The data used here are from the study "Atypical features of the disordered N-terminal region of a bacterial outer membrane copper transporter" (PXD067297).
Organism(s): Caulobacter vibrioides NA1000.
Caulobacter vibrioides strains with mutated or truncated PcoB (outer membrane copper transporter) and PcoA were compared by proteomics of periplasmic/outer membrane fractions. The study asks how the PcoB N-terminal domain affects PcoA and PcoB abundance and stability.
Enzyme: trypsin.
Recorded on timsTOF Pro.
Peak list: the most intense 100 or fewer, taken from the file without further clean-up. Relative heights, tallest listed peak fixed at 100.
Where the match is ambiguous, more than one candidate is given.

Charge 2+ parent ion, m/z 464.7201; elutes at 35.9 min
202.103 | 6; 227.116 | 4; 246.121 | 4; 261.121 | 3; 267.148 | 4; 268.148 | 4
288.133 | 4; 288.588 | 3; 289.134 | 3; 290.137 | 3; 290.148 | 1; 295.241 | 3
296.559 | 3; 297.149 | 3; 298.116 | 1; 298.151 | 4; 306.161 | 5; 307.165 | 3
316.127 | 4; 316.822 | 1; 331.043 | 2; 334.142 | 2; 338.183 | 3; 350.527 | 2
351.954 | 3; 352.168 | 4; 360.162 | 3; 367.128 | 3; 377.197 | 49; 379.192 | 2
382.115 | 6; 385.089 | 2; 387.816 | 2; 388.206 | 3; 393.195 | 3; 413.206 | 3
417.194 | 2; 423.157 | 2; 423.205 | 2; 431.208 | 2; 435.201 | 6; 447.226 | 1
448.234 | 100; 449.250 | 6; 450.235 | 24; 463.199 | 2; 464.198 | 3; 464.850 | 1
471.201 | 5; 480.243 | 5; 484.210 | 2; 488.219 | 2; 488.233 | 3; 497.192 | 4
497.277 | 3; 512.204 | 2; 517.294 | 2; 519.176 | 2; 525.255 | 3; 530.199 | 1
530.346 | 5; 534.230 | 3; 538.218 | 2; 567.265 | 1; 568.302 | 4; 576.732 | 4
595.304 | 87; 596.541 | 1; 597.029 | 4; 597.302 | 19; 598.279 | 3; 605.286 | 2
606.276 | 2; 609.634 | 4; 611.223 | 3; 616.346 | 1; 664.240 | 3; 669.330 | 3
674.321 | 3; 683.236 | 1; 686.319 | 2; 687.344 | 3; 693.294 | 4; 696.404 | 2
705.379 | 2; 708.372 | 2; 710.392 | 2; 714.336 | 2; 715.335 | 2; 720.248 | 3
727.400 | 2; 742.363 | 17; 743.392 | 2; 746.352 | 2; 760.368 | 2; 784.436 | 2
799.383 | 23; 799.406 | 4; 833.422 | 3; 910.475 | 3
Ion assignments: 290.148 = FAA internal | 298.151 = y5^2 | 306.161 = y2 | 316.127 = b3-18 | 334.142 = b3 | 352.168 = GFF internal | 377.197 = y3 | 423.205 = GFFA internal | 431.208 = y4-17 | 448.234 = y4 | 534.230 = b5-18 | 595.304 = y5 | 742.363 = y6 | 799.383 = y7
Peptide candidates:
- EGFFAAMR | firm
PTMs: none
Theoretical neutral mass: 927.4273 Da
Intensity explained: 52%
Source protein: Inosine-uridine nucleoside N-ribohydrolase (CCNA_02005, A0A0H3C7Y5)
Location: 308-315
Taxon: Caulobacter vibrioides
Neutral mass: 927.426 Da